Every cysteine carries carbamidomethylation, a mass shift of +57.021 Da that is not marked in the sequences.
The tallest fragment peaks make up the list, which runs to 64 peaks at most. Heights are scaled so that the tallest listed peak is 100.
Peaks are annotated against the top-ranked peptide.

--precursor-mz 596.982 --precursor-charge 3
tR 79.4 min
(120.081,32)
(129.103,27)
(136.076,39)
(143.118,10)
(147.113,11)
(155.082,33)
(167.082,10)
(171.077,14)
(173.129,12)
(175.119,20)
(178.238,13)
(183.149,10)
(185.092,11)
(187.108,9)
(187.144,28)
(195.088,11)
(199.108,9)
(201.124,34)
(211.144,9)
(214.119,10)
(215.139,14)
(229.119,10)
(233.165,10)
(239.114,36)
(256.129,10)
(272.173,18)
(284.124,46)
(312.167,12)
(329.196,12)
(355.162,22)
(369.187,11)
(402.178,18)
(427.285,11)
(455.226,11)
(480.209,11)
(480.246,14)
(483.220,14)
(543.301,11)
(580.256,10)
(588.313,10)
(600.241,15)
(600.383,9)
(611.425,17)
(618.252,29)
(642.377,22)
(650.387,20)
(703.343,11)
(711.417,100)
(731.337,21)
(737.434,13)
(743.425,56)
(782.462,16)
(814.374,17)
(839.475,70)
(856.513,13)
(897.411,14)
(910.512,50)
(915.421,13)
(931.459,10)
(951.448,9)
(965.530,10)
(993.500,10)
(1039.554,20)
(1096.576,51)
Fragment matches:
ion	m/z
y3	427.285
y5	642.377
y6	743.425
y7	856.513
b2	239.114
b3	402.178
b5	618.252
b6	731.337
y7-17	839.475
b5-18	600.241
b7-18	814.374
b8-18	915.421
a6	703.343
internal-TSQY	480.209
imm(Y)	136.076
Putative IDs:
1. THYSELTTLTSQYIK(+4) (99%)
Theoretical neutral mass: 1787.9243 Da
Intensity explained: 30%
Backbone bonds with an ion: 8 of 14
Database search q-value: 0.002
Order not fixed by the main ion series: T1-H2, S4-E5, S11-Q12, Y13-K15

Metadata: organism=Homo sapiens. Digestion of the proteins employed trypsin. Run on Orbitrap Fusion Lumos, fragmented with HCD.